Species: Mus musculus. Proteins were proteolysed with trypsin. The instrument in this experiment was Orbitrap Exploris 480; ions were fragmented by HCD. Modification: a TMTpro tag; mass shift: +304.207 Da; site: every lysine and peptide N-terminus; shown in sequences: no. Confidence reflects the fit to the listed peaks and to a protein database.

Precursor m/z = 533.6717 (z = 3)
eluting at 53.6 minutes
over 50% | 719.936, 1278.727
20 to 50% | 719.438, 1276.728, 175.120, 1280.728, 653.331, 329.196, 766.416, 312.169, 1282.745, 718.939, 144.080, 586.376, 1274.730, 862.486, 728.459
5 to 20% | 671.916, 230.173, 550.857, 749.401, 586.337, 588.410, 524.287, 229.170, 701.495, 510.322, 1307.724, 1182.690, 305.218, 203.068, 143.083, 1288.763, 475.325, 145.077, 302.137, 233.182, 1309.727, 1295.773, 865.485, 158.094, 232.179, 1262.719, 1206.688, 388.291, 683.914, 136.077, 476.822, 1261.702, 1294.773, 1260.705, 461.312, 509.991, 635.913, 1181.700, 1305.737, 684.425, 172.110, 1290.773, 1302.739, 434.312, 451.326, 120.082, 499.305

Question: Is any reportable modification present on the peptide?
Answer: No reportable modification.

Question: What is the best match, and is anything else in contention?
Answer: KLYSAVPGR (prob. 99%)

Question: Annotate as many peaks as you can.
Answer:
175.12,y1
329.20,y3
312.17,y3-NH3
586.38,b5²⁺
862.49,y8
550.86,b4²⁺
749.40,y7
586.34,y6
305.22,tag ion
158.09,y1-NH3
136.08,imm Y
635.91,b6²⁺
499.31,y5

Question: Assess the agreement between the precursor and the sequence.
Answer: The theoretical m/z is 533.6673, which gives an error of +8.2 ppm.

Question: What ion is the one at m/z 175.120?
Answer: What appears at m/z 175.120 is y1, namely the last residue (R), charge 1+.

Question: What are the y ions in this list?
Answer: y1, y3, y5, y6, y7 and y8.

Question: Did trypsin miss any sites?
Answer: Missed cleavages: 1; C-terminal to K1.